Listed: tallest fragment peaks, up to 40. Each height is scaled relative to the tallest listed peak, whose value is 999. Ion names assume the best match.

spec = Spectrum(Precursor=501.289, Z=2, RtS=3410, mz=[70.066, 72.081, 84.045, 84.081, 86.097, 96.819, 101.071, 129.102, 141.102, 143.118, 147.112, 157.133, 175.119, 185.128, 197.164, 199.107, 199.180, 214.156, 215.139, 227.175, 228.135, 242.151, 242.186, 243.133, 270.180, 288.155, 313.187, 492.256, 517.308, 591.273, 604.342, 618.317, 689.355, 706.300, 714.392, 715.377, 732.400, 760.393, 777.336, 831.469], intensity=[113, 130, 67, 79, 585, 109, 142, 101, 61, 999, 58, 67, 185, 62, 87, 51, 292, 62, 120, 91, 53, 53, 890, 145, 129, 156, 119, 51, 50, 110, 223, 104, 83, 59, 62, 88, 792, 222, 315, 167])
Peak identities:
- y1, 175.12
- y4, 517.31
- y5, 604.34
- y6, 732.40
- y7, 831.47
- b2, 270.18
- y6-H2O, 714.39
- y6-NH3, 715.38
- a1, 143.12
- a2, 242.19
- int. LQ-CO, 214.16
- int. TL, 215.14
- int. VQ, 228.14
- int. LQ, 242.15
- imm V, 72.08
- imm Q-NH3, 84.05
- imm L/I, 86.10
- imm Q, 101.07
Ranked matches:
1) (cam)-LVQSTLQR (prob. 75%)

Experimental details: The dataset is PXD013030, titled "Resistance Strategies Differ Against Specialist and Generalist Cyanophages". Sample conditions: organism: Synechococcus; treatment: cyanophage infection. The sample was digested using trypsin. Instrument: Q Exactive (fragmentation by HCD).